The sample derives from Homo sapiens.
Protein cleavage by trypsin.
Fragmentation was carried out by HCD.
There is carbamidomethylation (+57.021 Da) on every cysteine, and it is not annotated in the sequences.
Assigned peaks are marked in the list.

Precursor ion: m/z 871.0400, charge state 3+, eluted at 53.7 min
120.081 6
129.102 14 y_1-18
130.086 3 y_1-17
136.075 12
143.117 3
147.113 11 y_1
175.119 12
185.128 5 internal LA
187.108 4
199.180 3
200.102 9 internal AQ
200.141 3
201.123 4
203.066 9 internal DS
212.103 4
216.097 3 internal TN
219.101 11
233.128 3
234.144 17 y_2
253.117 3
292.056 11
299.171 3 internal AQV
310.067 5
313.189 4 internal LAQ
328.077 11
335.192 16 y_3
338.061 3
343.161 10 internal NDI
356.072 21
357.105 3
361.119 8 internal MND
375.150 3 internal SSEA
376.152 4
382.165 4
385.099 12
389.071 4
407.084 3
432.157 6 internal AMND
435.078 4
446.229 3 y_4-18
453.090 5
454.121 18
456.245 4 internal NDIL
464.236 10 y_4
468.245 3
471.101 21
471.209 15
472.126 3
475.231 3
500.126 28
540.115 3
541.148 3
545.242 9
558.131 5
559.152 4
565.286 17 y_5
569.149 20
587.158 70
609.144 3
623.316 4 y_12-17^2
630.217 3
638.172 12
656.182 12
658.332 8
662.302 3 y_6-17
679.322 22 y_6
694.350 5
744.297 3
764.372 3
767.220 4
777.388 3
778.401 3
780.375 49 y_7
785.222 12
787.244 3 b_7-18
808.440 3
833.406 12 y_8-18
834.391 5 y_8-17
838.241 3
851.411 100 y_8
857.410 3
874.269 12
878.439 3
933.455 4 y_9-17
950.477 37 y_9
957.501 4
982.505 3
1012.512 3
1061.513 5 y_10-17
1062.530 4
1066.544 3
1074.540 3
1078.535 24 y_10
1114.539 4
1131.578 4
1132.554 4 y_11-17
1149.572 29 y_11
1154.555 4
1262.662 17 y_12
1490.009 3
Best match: [Acetyl]-NDDDSSEAMNDILAQVATNTETSK (fairly confident, 90%)
Elemental formula: C103H167N29O48S; Monoisotopic mass: 2610.1239 Da; Mass error: -9.8 ppm; Matched intensity: 49%; Backbone bonds with an ion: 12 of 23; Protein match: AP-1 complex subunit gamma-1 (AP1G1, O43747); Species: Homo sapiens; Order not shown by the fragments: N1-I12